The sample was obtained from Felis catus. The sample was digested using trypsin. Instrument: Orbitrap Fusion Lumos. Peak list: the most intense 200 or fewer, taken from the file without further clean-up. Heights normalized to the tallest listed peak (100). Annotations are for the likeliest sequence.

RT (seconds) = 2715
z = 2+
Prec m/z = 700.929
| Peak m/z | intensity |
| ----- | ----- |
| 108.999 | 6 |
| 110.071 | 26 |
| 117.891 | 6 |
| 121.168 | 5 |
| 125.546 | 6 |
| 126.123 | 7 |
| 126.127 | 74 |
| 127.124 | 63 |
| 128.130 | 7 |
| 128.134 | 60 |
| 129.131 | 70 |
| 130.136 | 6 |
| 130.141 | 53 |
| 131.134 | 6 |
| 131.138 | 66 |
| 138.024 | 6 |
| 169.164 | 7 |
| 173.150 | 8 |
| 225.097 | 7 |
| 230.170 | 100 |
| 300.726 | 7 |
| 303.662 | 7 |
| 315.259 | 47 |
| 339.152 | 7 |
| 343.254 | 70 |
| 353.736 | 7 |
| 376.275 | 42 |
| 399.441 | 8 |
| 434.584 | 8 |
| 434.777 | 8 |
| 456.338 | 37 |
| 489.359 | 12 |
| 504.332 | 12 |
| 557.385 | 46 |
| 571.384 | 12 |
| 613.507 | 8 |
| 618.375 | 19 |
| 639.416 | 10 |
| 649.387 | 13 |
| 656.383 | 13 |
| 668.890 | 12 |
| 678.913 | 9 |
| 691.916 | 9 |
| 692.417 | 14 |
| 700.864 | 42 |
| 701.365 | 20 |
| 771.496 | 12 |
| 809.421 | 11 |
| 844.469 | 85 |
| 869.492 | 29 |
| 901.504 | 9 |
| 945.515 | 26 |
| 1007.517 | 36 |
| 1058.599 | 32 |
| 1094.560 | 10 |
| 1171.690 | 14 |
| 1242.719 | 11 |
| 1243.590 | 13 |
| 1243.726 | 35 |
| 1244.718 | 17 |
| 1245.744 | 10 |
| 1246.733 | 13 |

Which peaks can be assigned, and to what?
reporter: 126.123
reporter: 126.127
reporter: 127.124
reporter: 128.130
reporter: 128.134
reporter: 129.131
reporter: 130.136
reporter: 130.141
reporter: 131.134
reporter: 131.138
intact tag: 230.170
a1: 315.259
b1: 343.254
y1: 376.275
b2: 456.338
y2: 504.332
b3: 557.385
y3: 618.375
prec-H2O^2+: 691.916
prec-NH3^2+: 692.417
y5: 844.469
y6: 945.515
y7: 1058.599

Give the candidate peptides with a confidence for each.
(tmt)-ILTPENQK(tmt) (confidence 99%)

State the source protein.
Deoxynucleoside kinase domain-containing protein (TK2, A0ABI7W428), residues 314 to 321.

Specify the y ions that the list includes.
y1, y2, y3, y5, y6 and y7.

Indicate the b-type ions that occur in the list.
b1, b2 and b3.

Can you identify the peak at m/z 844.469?
m/z 844.469 is labelled y5, which refers to the last 5 residues (PENQK), charge 1+.